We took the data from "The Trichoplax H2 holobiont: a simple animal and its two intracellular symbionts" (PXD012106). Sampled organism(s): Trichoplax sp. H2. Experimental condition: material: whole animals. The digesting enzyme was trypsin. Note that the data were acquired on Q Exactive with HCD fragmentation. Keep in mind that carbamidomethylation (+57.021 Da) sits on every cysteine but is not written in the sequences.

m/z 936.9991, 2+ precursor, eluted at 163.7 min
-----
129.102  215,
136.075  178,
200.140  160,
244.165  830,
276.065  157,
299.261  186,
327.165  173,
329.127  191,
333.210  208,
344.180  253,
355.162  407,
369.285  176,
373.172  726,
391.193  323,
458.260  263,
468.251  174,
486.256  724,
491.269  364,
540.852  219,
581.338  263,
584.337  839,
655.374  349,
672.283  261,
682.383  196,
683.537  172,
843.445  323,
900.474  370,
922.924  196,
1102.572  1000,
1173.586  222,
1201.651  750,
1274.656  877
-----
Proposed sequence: AATEIITATTGSTAPTAAPK
P(correct): 0.90
Mods: none | Mass error: -0.2 ppm | Protein match: Uncharacterized protein (TRIADDRAFT_62006, B3SCK6) | Stretches of unproven order: A1-E4, T7-A8, S12-T13, P15-A18, P19-K20
Peaks accounted for: y(12) (1102.572), y(14) (1274.656), y(6) (584.337), y(2) (244.165), b(4) (373.172), b(5) (486.256), b(4)-H2O (355.162), y(10) (900.474), y(7) (655.374), y(9) (843.445), a(5) (458.260), internal-TEI (344.180), y(1)-H2O (129.102), b(7)-H2O (682.383), b(5)-H2O (468.251)